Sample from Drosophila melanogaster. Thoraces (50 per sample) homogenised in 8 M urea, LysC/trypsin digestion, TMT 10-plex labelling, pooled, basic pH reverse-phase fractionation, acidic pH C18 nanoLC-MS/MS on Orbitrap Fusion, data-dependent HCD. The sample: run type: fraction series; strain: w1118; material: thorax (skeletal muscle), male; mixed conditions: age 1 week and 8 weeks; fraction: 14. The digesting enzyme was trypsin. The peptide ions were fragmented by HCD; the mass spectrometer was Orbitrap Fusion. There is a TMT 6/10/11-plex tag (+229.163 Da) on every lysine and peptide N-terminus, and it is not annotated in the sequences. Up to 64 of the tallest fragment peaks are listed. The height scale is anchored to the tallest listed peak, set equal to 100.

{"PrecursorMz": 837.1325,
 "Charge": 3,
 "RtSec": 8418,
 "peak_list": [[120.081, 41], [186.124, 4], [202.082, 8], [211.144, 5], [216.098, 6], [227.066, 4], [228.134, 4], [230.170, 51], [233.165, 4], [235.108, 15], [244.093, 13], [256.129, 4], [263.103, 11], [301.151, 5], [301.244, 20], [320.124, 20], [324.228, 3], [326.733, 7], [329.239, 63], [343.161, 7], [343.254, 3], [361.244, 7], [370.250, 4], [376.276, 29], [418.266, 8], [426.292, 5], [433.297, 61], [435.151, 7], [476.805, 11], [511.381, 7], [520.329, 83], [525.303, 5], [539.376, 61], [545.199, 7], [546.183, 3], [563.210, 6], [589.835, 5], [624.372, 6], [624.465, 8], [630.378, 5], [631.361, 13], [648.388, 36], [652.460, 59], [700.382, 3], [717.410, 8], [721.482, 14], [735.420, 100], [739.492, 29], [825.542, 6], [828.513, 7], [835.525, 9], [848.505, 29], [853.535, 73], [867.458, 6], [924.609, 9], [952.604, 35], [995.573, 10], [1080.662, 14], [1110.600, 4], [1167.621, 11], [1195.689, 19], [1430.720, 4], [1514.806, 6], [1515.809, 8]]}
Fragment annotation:
y5: 735.420
y3: 520.329
b6: 853.535
b1: 329.239
b3: 539.376
y2: 433.297
b4: 652.460
whole tag: 230.170
F immonium: 120.081
y4: 648.388
b7: 952.604
y6: 848.505
b5: 739.492
y1: 376.276
a1: 301.244
internal DFG: 320.124
b9: 1195.689
internal DF-CO: 235.108
b5-H2O: 721.482
b8: 1080.662
internal QD: 244.093
y4-NH3: 631.361
internal DF: 263.103
y9: 1167.621
y7: 995.573
a7: 924.609
b6-H2O: 835.525
internal SN: 202.082
y5-H2O: 717.410
a4: 624.465
b12 iso1: 1515.809
internal VQD: 343.161
a3: 511.381
internal DFGD: 435.151
internal PLLSNV: 624.372
a6: 825.542
b12: 1514.806
internal SQ: 216.098
y4-H2O: 630.378
internal SNV: 301.151
internal PLLSN: 525.303
b2: 426.292
internal PL: 211.144
internal VQ: 228.134
y8: 1110.600
internal PLL: 324.228
Candidate peptides:
* VPLLSNVQDFGDFLSQSGK | 99%
Modifications: only the fixed ones | Precursor error: +5.1 ppm | Bonds covered: 18 of 18 | Observed mass: 2508.376 Da